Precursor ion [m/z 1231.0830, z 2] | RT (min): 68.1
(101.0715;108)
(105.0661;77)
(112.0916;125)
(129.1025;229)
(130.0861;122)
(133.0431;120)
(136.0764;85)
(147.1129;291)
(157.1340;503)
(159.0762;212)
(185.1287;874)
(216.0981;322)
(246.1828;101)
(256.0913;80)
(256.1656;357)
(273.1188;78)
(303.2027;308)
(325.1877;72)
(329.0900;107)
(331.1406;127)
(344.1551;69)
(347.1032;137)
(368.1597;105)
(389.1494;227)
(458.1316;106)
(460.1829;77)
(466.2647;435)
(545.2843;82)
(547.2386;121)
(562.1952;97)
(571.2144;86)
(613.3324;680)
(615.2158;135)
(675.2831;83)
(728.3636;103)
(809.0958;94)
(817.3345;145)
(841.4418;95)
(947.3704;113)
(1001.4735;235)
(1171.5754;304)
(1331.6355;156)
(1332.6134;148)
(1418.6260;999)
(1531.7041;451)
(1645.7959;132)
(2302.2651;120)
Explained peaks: 147.1129: y1 +K; 246.1828: y2 +V; 303.2027: y3 +G; 466.2647: y4 +Y; 613.3324: y5 +F; 728.3636: y6 +D; 841.4418: y7 +L; 1001.4735: y8 +C(cam); 1171.5754: y10 +GL; 1418.6260: y12 +SC(cam); 1531.7041: y13 +L; 185.1287: b2 +AL; 256.1656: b3 +A; 129.1025: y1-H2O; 130.0861: y1-NH3; 325.1877: b4-H2O; 157.1340: a2; 159.0762: internal-AS; 216.0981: internal-SQ; 273.1188: internal-SQG; 329.0900: internal-GC(cam)E-H2O; 331.1406: internal-C(cam)GL; 344.1551: internal-ASQG; 347.1032: internal-GC(cam)E; 368.1597: internal-FYG; 389.1494: internal-C(cam)LD; 460.1829: internal-GC(cam)EI; 101.0715: imm(Q); 133.0431: imm(C(cam)); 136.0764: imm(Y)
Candidate: ALASQGC(cam)EILSC(cam)GLC(cam)LDFYGVK
Confidence in the match: secure, 99%
Runners-up: none
PTMs: carbamidomethylation on C7, carbamidomethylation on C12 and carbamidomethylation on C15
Chemical formula: C106H169N27O34S3
Intensity explained: 81%
Cleavages seen: 13 of 21
From protein: SirA family protein (TPE_1194, S6A8E5)
Observed mass: 2460.151 Da

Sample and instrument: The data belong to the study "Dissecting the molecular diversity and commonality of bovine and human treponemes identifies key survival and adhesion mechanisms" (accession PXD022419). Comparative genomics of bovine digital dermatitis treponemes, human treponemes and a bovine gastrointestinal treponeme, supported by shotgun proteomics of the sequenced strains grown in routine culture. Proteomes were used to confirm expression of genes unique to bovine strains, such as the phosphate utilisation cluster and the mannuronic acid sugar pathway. Experimental condition: organism: Treponema pedis; material: cell pellet. Proteolysis was carried out with trypsin. For these measurements the instrument was Q Exactive.